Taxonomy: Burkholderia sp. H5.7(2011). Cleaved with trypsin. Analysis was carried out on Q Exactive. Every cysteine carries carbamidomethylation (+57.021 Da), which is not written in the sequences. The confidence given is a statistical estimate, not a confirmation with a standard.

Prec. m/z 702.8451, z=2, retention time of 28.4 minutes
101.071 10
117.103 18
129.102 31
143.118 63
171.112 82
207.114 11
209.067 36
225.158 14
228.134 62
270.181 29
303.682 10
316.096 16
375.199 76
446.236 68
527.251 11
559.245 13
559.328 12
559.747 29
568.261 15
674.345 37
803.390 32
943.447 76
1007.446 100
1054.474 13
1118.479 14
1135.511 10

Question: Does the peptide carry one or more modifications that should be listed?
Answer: Yes, namely oxidation on M6.

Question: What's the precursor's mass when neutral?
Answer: With 1.00728 as the proton mass, (m/z − 1.00728) × 2 = 1403.676 Da.

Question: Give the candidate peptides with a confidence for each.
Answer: GIVQGM[Oxidation]EDIAGGGGK [confident, 99%]

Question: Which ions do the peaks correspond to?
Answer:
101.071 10 immonium Q
117.103 18 ?
129.102 31 y1-18
143.118 63 a2
171.112 82 b2
207.114 11 ?
209.067 36 ?
225.158 14 ?
228.134 62 int(VQ)
270.181 29 b3
303.682 10 ?
316.096 16 ?
375.199 76 y5
446.236 68 y6
527.251 11 ?
559.245 13 y12-18(2+)
559.328 12 y7
559.747 29 y12-17(2+)
568.261 15 y12(2+)
674.345 37 y8
803.390 32 y9
943.447 76 y11-64
1007.446 100 y11
1054.474 13 ?
1118.479 14 y12-17
1135.511 10 y12

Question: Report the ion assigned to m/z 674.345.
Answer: The signal at m/z 674.345 is annotated y8: the last 8 residues (DIAGGGGK), charge 1+.